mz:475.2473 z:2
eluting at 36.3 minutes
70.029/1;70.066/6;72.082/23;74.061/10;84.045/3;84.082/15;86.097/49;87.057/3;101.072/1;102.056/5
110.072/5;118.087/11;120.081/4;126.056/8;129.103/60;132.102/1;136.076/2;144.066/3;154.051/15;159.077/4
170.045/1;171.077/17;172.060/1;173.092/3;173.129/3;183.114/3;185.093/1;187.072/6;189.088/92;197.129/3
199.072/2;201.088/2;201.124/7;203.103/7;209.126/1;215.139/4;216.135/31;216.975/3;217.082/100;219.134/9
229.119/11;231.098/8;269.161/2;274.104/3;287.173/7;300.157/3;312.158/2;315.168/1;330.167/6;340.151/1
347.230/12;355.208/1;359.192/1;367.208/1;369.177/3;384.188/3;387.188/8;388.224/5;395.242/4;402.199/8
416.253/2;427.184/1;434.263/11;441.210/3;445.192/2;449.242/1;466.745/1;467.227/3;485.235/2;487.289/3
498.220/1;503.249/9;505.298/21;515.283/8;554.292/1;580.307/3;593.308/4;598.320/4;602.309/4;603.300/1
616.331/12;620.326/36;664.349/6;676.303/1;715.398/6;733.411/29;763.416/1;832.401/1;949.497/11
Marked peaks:
m/z 72.082: immonium V
m/z 74.061: immonium T
m/z 84.045: immonium E-H2O
m/z 84.082: immonium K-NH3
m/z 86.097: immonium L/I
m/z 102.056: immonium E
m/z 118.087: y1
m/z 159.077: int(AS)
m/z 187.072: int(DA)
m/z 189.088: a2
m/z 199.072: b2-H2O
m/z 201.124: y2-H2O
m/z 216.135: int(SK)
m/z 217.082: b2
m/z 219.134: y2
m/z 229.119: int(LD)
m/z 269.161: int(ASK-H2O)
m/z 274.104: int(DAS)
m/z 287.173: int(ASK)
m/z 300.157: int(LDA)
m/z 312.158: b3-H2O
m/z 330.167: b3
m/z 347.230: y3
m/z 367.208: y7++
m/z 387.188: int(LDAS)
m/z 402.199: int(DASK)
m/z 416.253: y4-H2O
m/z 427.184: b4-H2O
m/z 434.263: y4
m/z 445.192: b4
m/z 487.289: y5-H2O
m/z 498.220: b5-H2O
m/z 505.298: y5
m/z 602.309: y6-H2O
m/z 603.300: y6-NH3
m/z 620.326: y6
m/z 715.398: y7-H2O
m/z 733.411: y7
m/z 832.401: b8
Possible identities:
* SELDASKTV (0.99)
Modified residues: none | Elemental formula: C39H68N10O17 | Intensity explained: 68% | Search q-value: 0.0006 | From protein: Signal recognition particle subunit SRP72 (SRP72, O76094) | Position in protein: 611-619 | Species: Homo sapiens | Precursor neutral mass: 948.480 Da

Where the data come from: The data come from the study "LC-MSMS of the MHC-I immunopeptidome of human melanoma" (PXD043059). The material is from Homo sapiens. Sample preparation did not include digestion with a protease. Note that the instrument was orbitrap.